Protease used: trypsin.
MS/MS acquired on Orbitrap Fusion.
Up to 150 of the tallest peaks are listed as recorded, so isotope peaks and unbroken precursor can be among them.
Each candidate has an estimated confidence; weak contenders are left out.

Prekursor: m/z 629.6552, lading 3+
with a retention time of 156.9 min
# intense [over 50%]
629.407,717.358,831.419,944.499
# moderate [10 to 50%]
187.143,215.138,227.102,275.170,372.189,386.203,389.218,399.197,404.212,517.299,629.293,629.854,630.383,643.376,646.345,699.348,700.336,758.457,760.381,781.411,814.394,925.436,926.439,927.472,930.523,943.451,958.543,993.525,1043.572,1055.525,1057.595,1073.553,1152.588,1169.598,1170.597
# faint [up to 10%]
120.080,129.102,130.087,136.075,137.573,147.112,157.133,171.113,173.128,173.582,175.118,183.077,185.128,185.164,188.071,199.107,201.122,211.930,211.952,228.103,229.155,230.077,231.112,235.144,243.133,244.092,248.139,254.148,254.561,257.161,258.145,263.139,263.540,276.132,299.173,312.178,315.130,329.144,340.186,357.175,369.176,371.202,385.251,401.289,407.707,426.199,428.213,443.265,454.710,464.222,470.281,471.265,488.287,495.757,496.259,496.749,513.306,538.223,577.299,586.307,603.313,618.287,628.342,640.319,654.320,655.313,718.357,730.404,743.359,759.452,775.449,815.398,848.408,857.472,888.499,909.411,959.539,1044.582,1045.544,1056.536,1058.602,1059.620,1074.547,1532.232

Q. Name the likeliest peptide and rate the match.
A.
1. QFLVDNPELANEIEQK, almost certain

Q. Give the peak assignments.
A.
  147.11 y1
  275.17 y2
  404.21 y3
  517.30 y4
  646.35 y5
  760.38 y6
  831.42 y7
  944.50 y8
  1073.55 y9
  700.34 y12 2+
  276.13 b2
  389.22 b3
  488.29 b4
  603.31 b5
  717.36 b6
  814.39 b7
  943.45 b8
  129.10 y1-H2O
  130.09 y1-NH3
  257.16 y2-H2O
  258.15 y2-NH3
  386.20 y3-H2O
  743.36 y6-NH3
  407.71 y7-NH3 2+
  927.47 y8-NH3
  1055.53 y9-H2O
  1152.59 y10-H2O
  577.30 y10-NH3 2+
  371.20 b3-H2O
  372.19 b3-NH3
  470.28 b4-H2O
  471.27 b4-NH3
  699.35 b6-H2O
  925.44 b8-H2O
  248.14 a2
  157.13 internal LA-CO
  185.13 internal LA
  199.11 internal PE-CO
  215.14 internal EL-CO
  227.10 internal PE
  230.08 internal DN
  243.13 internal EL
  244.09 internal NE
  299.17 internal LAN
  315.13 internal ANE
  329.14 internal VDN
  340.19 internal PEL
  357.18 internal NEI
  426.20 internal VDNP
  428.21 internal ELAN
  120.08 imm. F
  228.10 internal PE isotope
  718.36 b6 isotope
  815.40 b7 isotope
  926.44 b8-H2O isotope
  1056.54 y9-H2O isotope
  1074.55 y9 isotope